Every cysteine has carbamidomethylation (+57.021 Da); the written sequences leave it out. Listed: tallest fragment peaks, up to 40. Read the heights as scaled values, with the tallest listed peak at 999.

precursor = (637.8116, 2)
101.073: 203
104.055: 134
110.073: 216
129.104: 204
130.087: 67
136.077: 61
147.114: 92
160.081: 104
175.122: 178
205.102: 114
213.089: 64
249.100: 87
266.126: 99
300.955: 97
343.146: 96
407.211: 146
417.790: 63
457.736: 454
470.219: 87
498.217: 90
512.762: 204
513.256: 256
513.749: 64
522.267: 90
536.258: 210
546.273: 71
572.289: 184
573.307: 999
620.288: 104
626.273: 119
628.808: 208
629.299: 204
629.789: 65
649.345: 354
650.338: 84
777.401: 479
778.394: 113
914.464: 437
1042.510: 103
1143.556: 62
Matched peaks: y1 175.122, y3 407.211, y4 536.258, y5 649.345, y6 777.401, y7 914.464, y7++ 457.736, y8 1042.510, y9 1143.556, y9++ 572.289, b4 498.217, b5 626.273, y8-H2O++ 512.762, y8-NH3++ 513.256, b3-H2O 343.146, a2 205.102, precursor-H2O++ 628.808, precursor-NH3++ 629.299, internal QH 266.126, imm. Q 101.073, imm. M 104.055, imm. H 110.073
Best match: MTQHQIEMTR [firm, 99%]
Mods: none | Theoretical neutral mass: 1273.5907 Da | Mass error: +14.0 ppm | Explained intensity: 64% | Bonds covered: 8 of 9 | From protein: 2-succinyl-5-enolpyruvyl-6-hydroxy-3-cyclohexene-1-carboxylate synthase (menD, A0A1D2LSD9) | Position in protein: 1-10 | Organism: Brochothrix thermosphacta | Neutral mass: 1273.609 Da

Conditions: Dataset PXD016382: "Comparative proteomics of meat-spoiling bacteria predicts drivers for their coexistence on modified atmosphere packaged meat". The sample: material: bacterial cells; medium: meat simulation medium; time: exponential growth phase. Proteolysis: trypsin. Which instrument and fragmentation? Q Exactive HF-X and HCD.